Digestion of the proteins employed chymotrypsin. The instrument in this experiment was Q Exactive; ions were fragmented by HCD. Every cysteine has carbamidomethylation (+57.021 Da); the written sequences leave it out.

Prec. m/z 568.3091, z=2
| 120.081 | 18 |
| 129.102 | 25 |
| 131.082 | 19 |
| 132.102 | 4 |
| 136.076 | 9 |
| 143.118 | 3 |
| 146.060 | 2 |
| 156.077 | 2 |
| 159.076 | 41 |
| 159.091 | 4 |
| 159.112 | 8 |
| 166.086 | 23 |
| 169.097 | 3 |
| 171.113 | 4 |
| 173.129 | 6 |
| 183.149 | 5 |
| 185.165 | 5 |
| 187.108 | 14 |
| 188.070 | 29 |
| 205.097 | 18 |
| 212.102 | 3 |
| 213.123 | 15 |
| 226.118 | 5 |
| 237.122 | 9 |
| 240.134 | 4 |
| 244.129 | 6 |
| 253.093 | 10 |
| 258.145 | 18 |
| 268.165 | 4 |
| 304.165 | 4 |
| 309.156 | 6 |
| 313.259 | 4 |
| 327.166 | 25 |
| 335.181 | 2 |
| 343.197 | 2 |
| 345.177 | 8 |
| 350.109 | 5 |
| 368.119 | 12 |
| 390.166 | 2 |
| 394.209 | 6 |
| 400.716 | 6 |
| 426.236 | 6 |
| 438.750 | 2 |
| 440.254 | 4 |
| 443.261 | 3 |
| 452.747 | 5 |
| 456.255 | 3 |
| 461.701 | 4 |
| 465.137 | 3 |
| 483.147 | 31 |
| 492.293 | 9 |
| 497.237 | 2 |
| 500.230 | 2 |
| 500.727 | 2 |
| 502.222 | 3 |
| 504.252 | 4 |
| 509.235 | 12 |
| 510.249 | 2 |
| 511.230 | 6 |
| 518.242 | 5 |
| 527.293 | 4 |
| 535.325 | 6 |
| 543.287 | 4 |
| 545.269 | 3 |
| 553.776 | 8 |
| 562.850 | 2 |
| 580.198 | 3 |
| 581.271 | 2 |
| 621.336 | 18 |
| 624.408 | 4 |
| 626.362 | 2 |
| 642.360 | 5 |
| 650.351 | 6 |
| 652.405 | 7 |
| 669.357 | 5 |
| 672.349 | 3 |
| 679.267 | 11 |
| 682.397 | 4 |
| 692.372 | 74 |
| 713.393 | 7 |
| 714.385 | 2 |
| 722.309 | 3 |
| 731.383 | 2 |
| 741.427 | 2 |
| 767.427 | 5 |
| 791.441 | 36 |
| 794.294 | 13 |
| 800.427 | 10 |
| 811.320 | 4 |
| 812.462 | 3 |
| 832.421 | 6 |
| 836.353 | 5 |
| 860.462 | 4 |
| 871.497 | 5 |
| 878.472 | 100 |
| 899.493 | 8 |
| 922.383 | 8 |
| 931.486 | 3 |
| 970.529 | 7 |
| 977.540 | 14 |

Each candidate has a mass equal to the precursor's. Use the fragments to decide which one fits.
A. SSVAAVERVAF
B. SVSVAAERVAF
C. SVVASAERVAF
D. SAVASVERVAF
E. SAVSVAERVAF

E. Matched b and y ions by option: 10 for A, 10 for B, 10 for C, 12 for D and 15 for E.

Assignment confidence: secure, 99%
Explained peaks: 166.086: y1; 237.122: y2; 492.293: y4; 621.336: y5; 692.372: y6; 791.441: y7; 878.472: y8; 977.540: y9; 159.076: b2; 258.145: b3; 345.177: b4; 800.427: b8; 400.716: b8(2+); 899.493: b9; 970.529: b10; 860.462: y8-18; 240.134: b3-18; 327.166: b4-18; 426.236: b5-18; 131.082: a2; 871.497: a9; 143.118: internal AV-28; 159.112: internal VS-28; 169.097: internal VS-18; 171.113: internal AV; 187.108: internal VS; 456.255: internal VAER; 120.081: imm. F